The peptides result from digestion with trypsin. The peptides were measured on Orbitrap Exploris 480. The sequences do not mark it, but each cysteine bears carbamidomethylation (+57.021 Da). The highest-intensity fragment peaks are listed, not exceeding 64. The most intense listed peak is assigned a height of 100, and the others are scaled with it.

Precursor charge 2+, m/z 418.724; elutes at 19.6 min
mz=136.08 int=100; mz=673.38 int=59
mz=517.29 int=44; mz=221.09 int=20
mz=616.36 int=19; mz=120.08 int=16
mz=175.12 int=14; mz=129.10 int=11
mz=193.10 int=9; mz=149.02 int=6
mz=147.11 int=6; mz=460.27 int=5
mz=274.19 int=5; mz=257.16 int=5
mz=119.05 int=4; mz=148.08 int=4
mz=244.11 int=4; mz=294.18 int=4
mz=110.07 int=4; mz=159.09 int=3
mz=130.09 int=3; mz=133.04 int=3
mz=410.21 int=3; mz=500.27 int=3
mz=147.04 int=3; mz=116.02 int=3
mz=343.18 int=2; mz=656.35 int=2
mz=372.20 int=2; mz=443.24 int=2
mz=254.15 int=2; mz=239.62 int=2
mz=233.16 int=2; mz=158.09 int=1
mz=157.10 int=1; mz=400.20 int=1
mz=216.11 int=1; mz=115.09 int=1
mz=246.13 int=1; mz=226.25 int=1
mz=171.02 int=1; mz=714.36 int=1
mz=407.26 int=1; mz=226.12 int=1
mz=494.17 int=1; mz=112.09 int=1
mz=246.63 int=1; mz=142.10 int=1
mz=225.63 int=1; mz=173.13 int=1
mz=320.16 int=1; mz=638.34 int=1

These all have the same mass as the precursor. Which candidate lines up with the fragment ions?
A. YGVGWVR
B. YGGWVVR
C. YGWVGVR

Option A. b and y ion matches: 8 for A, 5 for B and 5 for C.

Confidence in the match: 99%
Identified fragments:
mz,ion
112.09,R-NH3 immonium
129.10,int(GV-CO)
136.08,Y immonium
157.10,int(GV)
158.09,y1-NH3
159.09,W immonium
175.12,y1
193.10,a2
216.11,int(GW-CO)
221.09,b2
244.11,int(GW)
257.16,y2-NH3
274.19,y2
320.16,b3
343.18,int(VGW)
400.20,int(GVGW)
410.21,prec-NH3²⁺
443.24,y3-NH3
460.27,y3
500.27,y4-NH3
517.29,y4
616.36,y5
656.35,y6-NH3
673.38,y6